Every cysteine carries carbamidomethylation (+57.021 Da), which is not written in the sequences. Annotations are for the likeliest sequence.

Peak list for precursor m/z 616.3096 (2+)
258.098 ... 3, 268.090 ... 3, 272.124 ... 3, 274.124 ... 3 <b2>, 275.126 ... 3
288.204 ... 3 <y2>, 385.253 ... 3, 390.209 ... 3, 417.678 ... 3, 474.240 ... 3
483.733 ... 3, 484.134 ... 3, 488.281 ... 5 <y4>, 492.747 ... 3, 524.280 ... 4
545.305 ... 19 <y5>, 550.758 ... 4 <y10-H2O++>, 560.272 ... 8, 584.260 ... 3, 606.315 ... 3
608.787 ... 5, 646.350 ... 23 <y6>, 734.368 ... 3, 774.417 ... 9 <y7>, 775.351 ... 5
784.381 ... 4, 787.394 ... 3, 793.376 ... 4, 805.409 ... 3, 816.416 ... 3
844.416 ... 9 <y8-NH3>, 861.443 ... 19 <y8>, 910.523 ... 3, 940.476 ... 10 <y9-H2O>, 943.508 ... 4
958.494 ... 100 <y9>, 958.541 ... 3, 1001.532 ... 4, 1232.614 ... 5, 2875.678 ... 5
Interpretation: LCPSQTGAELR (confident, 99%)
PTMs: only the fixed ones
Molecular formula: C50H86N16O18S
Precursor mass error: +1.6 ppm
Share of listed intensity explained: 67%
Backbone bonds with an ion: 7 of 10
Order taken from the database: L1-C2, A8-E9, L10-R11

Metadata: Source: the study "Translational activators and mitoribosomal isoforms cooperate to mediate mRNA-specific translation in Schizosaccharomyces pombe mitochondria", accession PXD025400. Derived from Schizosaccharomyces pombe 927. Conditions of this sample: material: mitochondria; extract: anti-cMyc immunoprecipitate. Proteolytic enzyme: trypsin. The mass spectrometer was timsTOF Pro.